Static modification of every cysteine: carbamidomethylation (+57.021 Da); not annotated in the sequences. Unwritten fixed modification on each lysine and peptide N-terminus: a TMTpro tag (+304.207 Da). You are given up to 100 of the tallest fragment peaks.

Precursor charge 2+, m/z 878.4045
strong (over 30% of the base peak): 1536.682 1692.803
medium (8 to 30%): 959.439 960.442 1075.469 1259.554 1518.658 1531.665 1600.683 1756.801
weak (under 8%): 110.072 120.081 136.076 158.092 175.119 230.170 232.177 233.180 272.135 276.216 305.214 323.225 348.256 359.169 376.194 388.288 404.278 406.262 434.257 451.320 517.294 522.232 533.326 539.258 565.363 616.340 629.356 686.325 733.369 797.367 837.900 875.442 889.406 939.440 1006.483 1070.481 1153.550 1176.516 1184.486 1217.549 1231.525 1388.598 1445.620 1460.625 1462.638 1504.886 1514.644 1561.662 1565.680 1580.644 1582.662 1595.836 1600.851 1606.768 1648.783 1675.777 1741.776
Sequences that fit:
1. EM(ox)TDAAMFYSNR - very likely, 90%
Formula: C68[13C]7H115N17[15N]2O25S2
Monoisotopic mass: 1754.7928 Da
Precursor mass error: +0.9 ppm
Explained intensity: 18%
Cleavages seen: 7 of 11
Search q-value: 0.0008
Protein match: Adenylyl cyclase-associated protein (CAP1, A0A9F2QYB0)
Protein positions: 155-166
Protein's organism: Python bivittatus
Stretches of unproven order: M2-D4, S10-N11
Identified fragments: immonium F 120.081 | immonium Y 136.076 | y1-NH3+ 158.092 | y1+ 175.119 | y2-NH3+ 272.135 | intact tag 305.214 | y3-NH3+ 359.169 | y3+ 376.194 | a1+ 406.262 | b1+ 434.257 | b2-CH4SO+ 517.294 | y4-NH3+ 522.232 | y4+ 539.258 | y5+ 686.325 | b4-CH4SO+ 733.369 | b4+ 797.367 | b6-CH4SO+ 875.442 | b6+ 939.440 | y8+ 959.439 | b7-CH4SO+ 1006.483 | b7+ 1070.481 | b8-CH4SO+ 1153.550 | b8+ 1217.549

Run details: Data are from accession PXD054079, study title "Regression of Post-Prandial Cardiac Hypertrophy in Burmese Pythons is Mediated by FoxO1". The sample material stems from Python bivittatus. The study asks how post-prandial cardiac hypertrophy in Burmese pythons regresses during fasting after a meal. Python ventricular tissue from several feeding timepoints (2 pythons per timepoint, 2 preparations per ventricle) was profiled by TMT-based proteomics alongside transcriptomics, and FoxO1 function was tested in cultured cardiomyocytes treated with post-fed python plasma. The sample: material: heart ventricle tissue; mixed: pooled feeding timepoints (TMT multiplex). Digestion protease: trypsin. Spectra were acquired on Q Exactive HF-X. Note that fragments of known charge are reported as if singly charged.